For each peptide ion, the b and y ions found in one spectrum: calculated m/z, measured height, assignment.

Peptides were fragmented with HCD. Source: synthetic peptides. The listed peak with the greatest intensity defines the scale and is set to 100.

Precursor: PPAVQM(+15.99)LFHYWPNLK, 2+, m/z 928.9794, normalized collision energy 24
147.113/3 [y1]
260.197/6 [y2]
266.150/4 [b3]
365.218/8 [b4]
471.293/100 [y4]
600.797/6 [b10^2+]
640.312/4 [b6]
657.372/20 [y5]
693.837/9 [b11^2+]
753.396/4 [b7]
799.385/18 [b13^2+]
820.435/12 [y6]
831.927/13 [y13^2+]
855.927/41 [b14^2+]
880.453/35 [y14^2+]
900.465/8 [b8]
957.494/9 [y7]
1037.524/13 [b9]
1104.562/8 [y8]
1200.587/21 [b10]
1217.647/5 [y9]
1386.666/57 [b11]
1492.741/5 [y11]
1662.846/3 [y13]

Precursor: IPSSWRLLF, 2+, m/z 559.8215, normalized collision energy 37
166.086/8 [y1]
211.144/5 [b2]
279.170/2 [y2]
298.176/1 [b3]
364.198/7 [b6^2+]
420.740/7 [b7^2+]
503.279/21 [y8^2+]
548.355/4 [y4]
727.389/7 [b6]
734.435/11 [y5]
821.467/40 [y6]
840.473/8 [b7]
908.499/100 [y7]
953.557/1 [b8]
1005.552/45 [y8]

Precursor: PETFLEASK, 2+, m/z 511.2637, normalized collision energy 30
147.113/17 [y1]
227.103/68 [b2]
234.145/18 [y2]
305.182/25 [y3]
328.150/20 [b3]
434.225/16 [y4]
475.219/6 [b4]
547.309/20 [y5]
588.303/3 [b5]
694.377/26 [y6]
717.345/7 [b6]
788.383/3 [b7]
795.425/100 [y7]
875.415/1 [b8]
924.467/53 [y8]

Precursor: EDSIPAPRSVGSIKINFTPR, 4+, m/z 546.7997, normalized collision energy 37
175.119/7 [y1]
245.077/20 [b2]
272.172/13 [y2]
332.109/17 [b3]
373.219/13 [y3]
374.211/3 [y6^2+]
438.259/19 [y7^2+]
440.254/1 [y12^3+]
494.801/2 [y8^2+]
520.288/31 [y4]
524.639/14 [y14^3+]
548.318/9 [y15^3+]
566.827/2 [y10^2+]
580.669/70 [y16^3+]
634.331/100 [y5]
647.374/1 [y18^3+]
655.341/3 [b13^2+]
659.878/1 [y12^2+]
737.928/1 [y13^2+]
747.415/79 [y6]
786.454/20 [y14^2+]
821.973/8 [y15^2+]
870.499/30 [y16^2+]
875.510/19 [y7]
988.594/1 [y8]
1075.626/1 [y9]
1132.647/1 [y10]
1318.748/1 [y12]

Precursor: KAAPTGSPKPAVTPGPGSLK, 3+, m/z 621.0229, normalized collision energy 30
147.113/24 [y1]
200.139/9 [b2]
271.176/37 [b3]
328.192/11 [y7^2+]
469.277/7 [b5]
503.788/11 [b11^2+]
512.295/67 [y11^2+]
553.322/17 [b12^2+]
558.325/9 [y6]
603.846/23 [b13^2+]
613.330/53 [b7]
655.377/97 [y7]
747.420/9 [y16^2+]
756.425/43 [y8]
795.946/100 [y17^2+]
831.465/50 [y18^2+]
838.478/50 [b9]
855.493/22 [y9]
857.978/10 [b19^2+]
866.983/65 [y19^2+]
926.531/11 [y10]
1023.583/64 [y11]
1248.731/8 [y13]

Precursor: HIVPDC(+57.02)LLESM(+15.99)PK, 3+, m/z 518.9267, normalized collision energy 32
147.113/4 [y1]
224.139/11 [b4^2+]
244.166/49 [y2]
251.150/23 [b2]
281.653/11 [b5^2+]
350.219/88 [b3]
360.683/7 [y6^2+]
361.668/9 [b6^2+]
391.201/8 [y3]
417.225/1 [y7^2+]
418.210/2 [b7^2+]
478.233/52 [y4]
562.298/39 [b5]
607.276/99 [y5]
652.815/1 [y11^2+]
720.360/100 [y6]
722.329/86 [b6]
833.444/14 [y7]
835.413/51 [b7]
948.497/3 [b8]
993.474/1 [y8]

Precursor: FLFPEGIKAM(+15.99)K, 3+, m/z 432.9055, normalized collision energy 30
147.113/6 [y1]
261.160/18 [b2]
294.148/1 [y2]
332.197/1 [y6^2+]
365.185/5 [y3]
396.718/4 [y7^2+]
445.244/100 [y8^2+]
493.280/5 [y4]
518.778/35 [y9^2+]
575.320/1 [y10^2+]
606.364/1 [y5]
663.386/19 [y6]
792.428/14 [y7]
889.481/14 [y8]